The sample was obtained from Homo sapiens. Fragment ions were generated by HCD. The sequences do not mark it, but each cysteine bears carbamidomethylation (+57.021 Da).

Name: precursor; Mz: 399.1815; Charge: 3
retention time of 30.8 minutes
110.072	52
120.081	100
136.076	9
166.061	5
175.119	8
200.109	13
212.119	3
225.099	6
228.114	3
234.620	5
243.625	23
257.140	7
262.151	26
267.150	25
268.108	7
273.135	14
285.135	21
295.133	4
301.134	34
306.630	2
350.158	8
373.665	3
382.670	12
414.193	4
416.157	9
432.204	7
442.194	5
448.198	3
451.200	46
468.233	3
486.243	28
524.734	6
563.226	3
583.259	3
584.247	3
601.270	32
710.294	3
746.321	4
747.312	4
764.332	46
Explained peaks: y1 = 175.119, y2 = 262.151, y3^2 = 200.109, y4 = 486.243, y4^2 = 243.625, y5 = 601.270, y6 = 764.332, y6^2 = 382.670, y7^2 = 451.200, y7^3 = 301.134, y8^2 = 524.734, y8^3 = 350.158, b3 = 432.204, b5 = 710.294, y4-H2O = 468.233, y4-H2O^2 = 234.620, y5-H2O = 583.259, y5-NH3 = 584.247, y6-H2O = 746.321, y6-NH3 = 747.312, y6-H2O^2 = 373.665, y7-H2O^2 = 442.194, b3-H2O = 414.193, a2 = 267.150, SH internal = 225.099, FH-CO internal = 257.140, FH internal = 285.135, HYD internal = 416.157, FHY internal = 448.198, FHYD internal = 563.226, Imm-H = 110.072, Imm-F = 120.081, Imm-Y = 136.076
Proposed sequence: FFHYDSHSR
Probability correct: 0.99
Close rivals: none
Molecular formula: C55H70N16O15
Monoisotopic mass: 1194.5207 Da
Mass error: +1.7 ppm
Source protein: Sentrin-specific protease 8 (SENP8, Q96LD8)
Order not shown by the fragments: none